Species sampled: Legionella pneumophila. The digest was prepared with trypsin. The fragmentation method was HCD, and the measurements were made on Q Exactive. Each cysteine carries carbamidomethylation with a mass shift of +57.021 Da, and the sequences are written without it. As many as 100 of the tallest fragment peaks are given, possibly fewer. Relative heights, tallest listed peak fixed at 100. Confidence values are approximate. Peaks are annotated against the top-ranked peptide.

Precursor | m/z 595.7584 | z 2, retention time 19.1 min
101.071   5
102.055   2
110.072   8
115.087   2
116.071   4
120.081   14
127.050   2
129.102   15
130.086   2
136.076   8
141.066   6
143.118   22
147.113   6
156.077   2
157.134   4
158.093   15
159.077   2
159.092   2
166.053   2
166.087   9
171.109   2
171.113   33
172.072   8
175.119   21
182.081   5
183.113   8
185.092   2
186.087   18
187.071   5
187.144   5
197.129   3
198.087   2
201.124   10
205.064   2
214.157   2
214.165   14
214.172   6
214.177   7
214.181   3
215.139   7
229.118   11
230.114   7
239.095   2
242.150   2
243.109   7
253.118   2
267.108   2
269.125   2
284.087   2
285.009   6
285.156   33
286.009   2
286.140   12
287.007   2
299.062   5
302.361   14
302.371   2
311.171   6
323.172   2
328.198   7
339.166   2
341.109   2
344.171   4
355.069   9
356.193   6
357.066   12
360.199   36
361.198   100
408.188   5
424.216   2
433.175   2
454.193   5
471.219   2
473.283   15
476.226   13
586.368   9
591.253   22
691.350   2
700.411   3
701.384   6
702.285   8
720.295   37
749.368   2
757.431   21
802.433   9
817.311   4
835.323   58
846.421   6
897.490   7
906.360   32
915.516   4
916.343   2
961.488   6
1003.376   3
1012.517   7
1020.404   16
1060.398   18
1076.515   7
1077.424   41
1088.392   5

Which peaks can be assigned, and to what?
* 175.119 = y1 +R
* 361.198 = y2 +W
* 476.226 = y3 +D
* 591.253 = y4 +D
* 720.295 = y5 +E
* 835.323 = y6 +D
* 906.360 = y7 +A
* 1020.404 = y8 +N
* 1077.424 = y9 +G
* 171.113 = b2 +LG
* 285.156 = b3 +N
* 356.193 = b4 +A
* 471.219 = b5 +D
* 158.093 = y1-NH3
* 344.171 = y2-NH3
* 702.285 = y5-H2O
* 817.311 = y6-H2O
* 1003.376 = y8-NH3
* 1060.398 = y9-NH3
* 339.166 = b4-NH3
* 454.193 = b5-NH3
* 143.118 = a2
* 328.198 = a4
* 159.077 = int(AD-CO)
* 172.072 = int(GN)
* 186.087 = int(NA)
* 187.071 = int(AD)
* 243.109 = int(GNA)
* 102.055 = immonium E
* 159.092 = immonium W

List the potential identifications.
* LGNADEDDWR (prob. 99%)